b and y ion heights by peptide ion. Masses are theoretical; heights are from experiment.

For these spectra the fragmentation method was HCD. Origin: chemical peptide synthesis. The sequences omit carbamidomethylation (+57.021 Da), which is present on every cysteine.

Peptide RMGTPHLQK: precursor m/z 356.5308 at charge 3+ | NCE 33
147.113  315 y1
173.089  38 b3++
263.161  43 y4++
272.139  33 b5++
275.171  99 y2
288.149  118 b2
311.687  61 y5++
340.668  411 b6++
345.170  361 b3
388.255  120 y3
397.211  85 b7++
446.218  999 b4
525.314  72 y4
543.271  91 b5
622.367  63 y5
680.330  213 b6

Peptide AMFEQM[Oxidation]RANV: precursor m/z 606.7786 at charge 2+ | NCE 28
118.086  29 y1
203.085  624 b2
232.129  145 y2
350.153  238 b3
367.684  57 y6++
432.206  47 y7++
459.267  198 y4
479.196  103 b4
491.218  51 b8++
505.740  407 y8++
548.239  62 b9++
571.260  86 y9++
606.303  408 y5
734.361  687 y6
863.404  750 y7
910.391  84 b7
981.428  239 b8
1010.472  999 y8
1095.471  44 b9

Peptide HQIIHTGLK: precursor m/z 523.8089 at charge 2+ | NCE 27
147.113  429 y1
260.197  38 y2
266.125  665 b2
317.218  106 y3
379.209  147 b3
394.214  248 b7++
418.266  196 y4
450.756  329 b8++
455.279  277 y8++
555.325  186 y5
629.352  47 b5
668.409  257 y6
781.493  999 y7
787.421  36 b7
900.505  112 b8
909.552  581 y8

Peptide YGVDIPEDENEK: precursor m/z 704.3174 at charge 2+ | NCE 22
147.113  7 y1
221.092  84 b2
276.155  4 y2
320.160  78 b3
390.198  11 y3
430.685  16 y7++
435.187  203 b4
487.227  9 y8++
519.241  18 y4
544.741  1 y9++
548.271  410 b5
594.275  30 y10++
622.786  8 y11++
634.268  18 y5
645.324  6 b6
763.310  16 y6
774.367  6 b7
860.363  999 y7
889.394  5 b8
973.447  68 y8
1018.436  2 b9
1088.474  129 y9
1132.479  1 b10
1187.543  12 y10
1244.564  17 y11
1261.522  3 b11

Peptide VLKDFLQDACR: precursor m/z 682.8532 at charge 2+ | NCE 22
175.119  38 y1
213.160  83 b2
335.150  34 y2
341.255  55 b3
406.187  169 y3
456.282  145 b4
521.214  104 y4
576.777  999 y9++
595.797  4 b10++
603.350  89 b5
633.319  254 y10++
649.272  211 y5
716.434  106 b6
762.356  154 y6
844.493  45 b7
909.425  145 y7
959.520  75 b8
1024.452  314 y8
1030.557  12 b9
1152.547  111 y9
1190.587  20 b10

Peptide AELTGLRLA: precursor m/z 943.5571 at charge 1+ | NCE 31
201.087  242 b2
314.171  205 b3
359.240  74 y3
415.219  169 b4
472.240  203 b5
529.346  126 y5
585.324  232 b6
630.393  55 y6
741.425  726 b7
743.477  999 y7
854.509  134 b8
872.520  539 y8

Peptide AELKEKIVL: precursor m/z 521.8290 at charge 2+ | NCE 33
132.102  263 y1
201.087  999 b2
231.170  616 y2
314.171  110 b3
350.205  26 b6++
365.247  87 y6++
406.747  231 b7++
421.789  341 y7++
456.282  422 b8++
472.349  77 y4
486.310  67 y8++
571.309  276 b5
601.392  221 y5
699.404  386 b6
729.487  372 y6
812.488  637 b7
842.571  187 y7
911.556  130 b8